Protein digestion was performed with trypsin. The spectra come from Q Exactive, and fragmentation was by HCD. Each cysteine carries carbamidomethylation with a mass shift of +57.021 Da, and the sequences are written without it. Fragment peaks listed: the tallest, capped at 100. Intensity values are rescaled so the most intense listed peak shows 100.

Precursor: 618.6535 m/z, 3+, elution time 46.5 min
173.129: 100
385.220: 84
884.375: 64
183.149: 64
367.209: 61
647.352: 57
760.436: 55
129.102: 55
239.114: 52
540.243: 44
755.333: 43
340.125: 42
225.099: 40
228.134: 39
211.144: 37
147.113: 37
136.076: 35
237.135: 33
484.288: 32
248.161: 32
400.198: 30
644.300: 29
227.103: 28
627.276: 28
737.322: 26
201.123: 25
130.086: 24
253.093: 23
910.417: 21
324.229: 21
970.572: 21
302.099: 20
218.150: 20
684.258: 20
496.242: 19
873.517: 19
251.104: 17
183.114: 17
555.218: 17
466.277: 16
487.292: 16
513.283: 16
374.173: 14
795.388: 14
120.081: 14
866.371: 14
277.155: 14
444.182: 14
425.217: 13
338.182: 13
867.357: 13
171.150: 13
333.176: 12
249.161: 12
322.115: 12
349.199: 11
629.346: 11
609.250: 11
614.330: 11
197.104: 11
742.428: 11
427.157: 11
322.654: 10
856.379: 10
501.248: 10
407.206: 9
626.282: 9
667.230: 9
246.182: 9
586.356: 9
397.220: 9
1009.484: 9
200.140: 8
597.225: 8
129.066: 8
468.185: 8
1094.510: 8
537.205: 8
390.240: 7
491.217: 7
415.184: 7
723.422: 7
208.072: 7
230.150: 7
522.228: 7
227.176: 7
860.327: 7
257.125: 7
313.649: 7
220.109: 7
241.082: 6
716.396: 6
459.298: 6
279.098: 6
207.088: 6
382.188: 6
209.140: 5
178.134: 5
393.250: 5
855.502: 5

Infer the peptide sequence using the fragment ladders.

Converting the precursor at m/z 618.6535 (3+) to neutral mass gives 1852.939 Da.

y fragments, read from the C-terminus, starting with one water and one proton (19.018):
y1 147.113: +128.095 = K
y2 248.161: +101.048 = T
y3 385.220: +137.059 = H
y4 484.288: +99.068 = V
y5 647.352: +163.064 = Y
y6 760.436: +113.084 = L/I
y7 873.517: +113.081 = L/I
y8 970.572: +97.055 = P
Step from the final y ion to the whole peptide (MH+): 883.37 = unidentified residues

b ions: N-terminus first, starting mass one proton (1.007):
b2 201.123: +200.116 = tentatively L/I + S, or T + V, order unknown
b4 425.217: +224.094 = tentatively H + S, order unknown
b5 540.243: +115.026 = D
b6 627.276: +87.033 = S
b7 755.333: +128.057 = Q
b8 884.375: +129.042 = E
b10 1094.510: +210.135 = tentatively L/I + P, order unknown

Partial sequence: [200.116][224.094]DSQEPLLYVHTK. Mass does not tell L from I, so L stands for either.

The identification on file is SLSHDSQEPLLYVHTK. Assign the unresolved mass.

200.116 Da is SL, whose residues add up to 200.116.
224.094 Da is SH, whose residues add up to 224.091.
The whole peptide comes to 1852.932 Da, against 1852.939 measured.

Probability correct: 0.99
Matched peaks: y1 +K 147.113 | y2 +T 248.161 | y3 +H 385.220 | y4 +V 484.288 | y5 +Y 647.352 | y6 +L 760.436 | y7 +L 873.517 | y8 +P 970.572 | b2 +SL 201.123 | b4 +SH 425.217 | b5 +D 540.243 | b6 +S 627.276 | b7 +Q 755.333 | b8 +E 884.375 | b9^2 +P 491.217 | b10 +L 1094.510 | y1-18 129.102 | y1-17 130.086 | y2-18 230.150 | y3-18 367.209 | y4-18 466.277 | y5-18 629.346 | y6-18 742.428 | y7-18 855.502 | b2-18 183.114 | b4-18 407.206 | b5-18 522.228 | b7-18 737.322 | b8-18 866.371 | b8-17 867.357 | b14-17^2 795.388 | a2 173.129 | a4 397.220 | a8 856.379 | internal-PL-28 183.149 | internal-SH-28 197.104 | internal-SH-18 207.088 | internal-VH-28 209.140 | internal-PL 211.144 | internal-SH 225.099 | internal-EP 227.103 | internal-LL 227.176 | internal-VH 237.135 | internal-HT 239.114 | internal-LY-28 249.161 | internal-HD 253.093 | internal-LY 277.155 | internal-SHD-18 322.115 | internal-PLL 324.229 | internal-LSH 338.182 | internal-SHD 340.125 | internal-LLY 390.240 | internal-YVH 400.198 | internal-SHDS 427.157 | internal-HDSQ 468.185 | internal-PLLY 487.292 | internal-YVHT 501.248 | internal-LYVH 513.283 | internal-PLLYV 586.356 | internal-PLLYVH 723.422 | Y immonium 136.076
Another precursor seems to contribute: GAVVDGEIYDAK [z=2] - b2 129.066 | y2 218.150 | b3 228.134 | y3 333.176 | y4 496.242 | y8 910.417 | y9 1009.484